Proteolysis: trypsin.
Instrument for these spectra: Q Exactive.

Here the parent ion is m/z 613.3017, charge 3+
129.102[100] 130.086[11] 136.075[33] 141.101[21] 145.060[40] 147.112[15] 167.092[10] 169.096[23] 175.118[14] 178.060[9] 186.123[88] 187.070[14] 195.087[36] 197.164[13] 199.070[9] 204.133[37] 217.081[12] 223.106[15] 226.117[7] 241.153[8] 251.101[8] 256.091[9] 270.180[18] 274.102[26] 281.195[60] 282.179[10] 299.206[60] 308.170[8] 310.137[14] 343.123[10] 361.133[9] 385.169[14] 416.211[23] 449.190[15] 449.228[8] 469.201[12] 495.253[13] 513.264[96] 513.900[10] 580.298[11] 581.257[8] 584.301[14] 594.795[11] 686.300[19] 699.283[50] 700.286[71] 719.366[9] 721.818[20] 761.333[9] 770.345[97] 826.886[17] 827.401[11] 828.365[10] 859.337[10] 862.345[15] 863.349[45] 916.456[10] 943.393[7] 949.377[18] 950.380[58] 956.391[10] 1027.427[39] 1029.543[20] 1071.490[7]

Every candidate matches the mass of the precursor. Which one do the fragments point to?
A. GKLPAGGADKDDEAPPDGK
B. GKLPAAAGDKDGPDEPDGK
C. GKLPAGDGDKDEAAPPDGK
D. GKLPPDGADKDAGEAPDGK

It is A, GKLPAGGADKDDEAPPDGK. The b and y ions that match come to 14 for A, 9 for B, 11 for C and 8 for D.

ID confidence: 99%
Peak assignments: 147.112 [y_1] | 204.133 [y_2] | 416.211 [y_4] | 513.264 [y_5] | 584.301 [y_6] | 828.365 [y_8] | 943.393 [y_9] | 1071.490 [y_10] | 686.300 [y_14^2] | 721.818 [y_15^2] | 770.345 [y_16^2] | 513.900 [y_16^3] | 826.886 [y_17^2] | 186.123 [b_2] | 299.206 [b_3] | 129.102 [y_1-H2O] | 130.086 [y_1-NH3] | 495.253 [y_5-H2O] | 761.333 [y_16-H2O^2] | 169.096 [b_2-NH3] | 281.195 [b_3-H2O] | 282.179 [b_3-NH3] | 141.101 [b_3-H2O^2] | 187.070 [int AD] | 226.117 [int PAG] | 310.137 [int PPD] | 469.201 [int PAGGAD]
Probably co-isolated: SGESYSYNC[Carbamidomethyl]R/2 at m/z 611.74, with 145.060 [b_2] | 175.118 [y_1] | 274.102 [b_3] | 361.133 [b_4] | 449.190 [y_3] | 699.283 [y_5] | 862.345 [y_6] | 949.377 [y_7]